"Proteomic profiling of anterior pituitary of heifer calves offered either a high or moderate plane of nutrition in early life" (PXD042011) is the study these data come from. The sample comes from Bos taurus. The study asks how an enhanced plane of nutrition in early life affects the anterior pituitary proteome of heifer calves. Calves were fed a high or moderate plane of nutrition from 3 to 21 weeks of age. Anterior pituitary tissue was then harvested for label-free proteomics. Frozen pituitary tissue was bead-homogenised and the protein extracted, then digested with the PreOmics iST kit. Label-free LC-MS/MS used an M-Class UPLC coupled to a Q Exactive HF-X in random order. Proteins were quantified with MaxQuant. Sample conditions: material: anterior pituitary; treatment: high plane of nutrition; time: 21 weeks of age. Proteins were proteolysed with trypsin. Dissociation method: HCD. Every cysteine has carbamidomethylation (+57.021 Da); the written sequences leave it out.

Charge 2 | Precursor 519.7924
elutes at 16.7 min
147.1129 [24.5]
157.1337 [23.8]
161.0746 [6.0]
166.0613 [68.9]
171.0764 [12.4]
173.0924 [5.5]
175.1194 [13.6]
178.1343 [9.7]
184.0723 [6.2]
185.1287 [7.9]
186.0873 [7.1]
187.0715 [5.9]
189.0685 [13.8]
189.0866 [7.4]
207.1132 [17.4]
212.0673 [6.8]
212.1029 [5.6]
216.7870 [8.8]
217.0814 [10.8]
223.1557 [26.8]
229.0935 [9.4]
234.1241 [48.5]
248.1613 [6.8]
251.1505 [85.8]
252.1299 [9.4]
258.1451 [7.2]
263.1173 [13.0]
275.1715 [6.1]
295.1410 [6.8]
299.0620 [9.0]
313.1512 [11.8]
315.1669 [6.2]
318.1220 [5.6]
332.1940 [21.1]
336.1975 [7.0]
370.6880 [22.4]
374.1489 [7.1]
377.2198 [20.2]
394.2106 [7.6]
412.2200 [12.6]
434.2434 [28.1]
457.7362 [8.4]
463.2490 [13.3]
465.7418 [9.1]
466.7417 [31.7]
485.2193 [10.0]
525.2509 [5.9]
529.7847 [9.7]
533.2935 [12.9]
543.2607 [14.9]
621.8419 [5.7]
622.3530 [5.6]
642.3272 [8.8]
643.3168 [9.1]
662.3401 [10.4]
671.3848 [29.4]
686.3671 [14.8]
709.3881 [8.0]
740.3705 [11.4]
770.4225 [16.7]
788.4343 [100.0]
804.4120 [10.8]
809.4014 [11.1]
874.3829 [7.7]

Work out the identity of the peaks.
y1 +K (147.1129); y3 +MV (377.2198); y7 (788.4343); y8(2+) +H (463.2490); b2 +IH (251.1505); y7-H2O (770.4225); a2 (223.1557); int(PNT-H2O) (295.1410); int(PNT) (313.1512); int(NTV) (315.1669); int(PNTV) (412.2200); int(PNTVM) (543.2607); int(PNTVMV) (642.3272)

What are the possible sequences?
IHPNTVMVK 98%

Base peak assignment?
Peak at m/z 788.4343, assigned y7: the last 7 residues (PNTVMVK), charge 1+.

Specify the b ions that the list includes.
b2.

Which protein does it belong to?
Solute carrier family 35 member G2 (SLC35G2, Q17QG0), residues 17 to 25.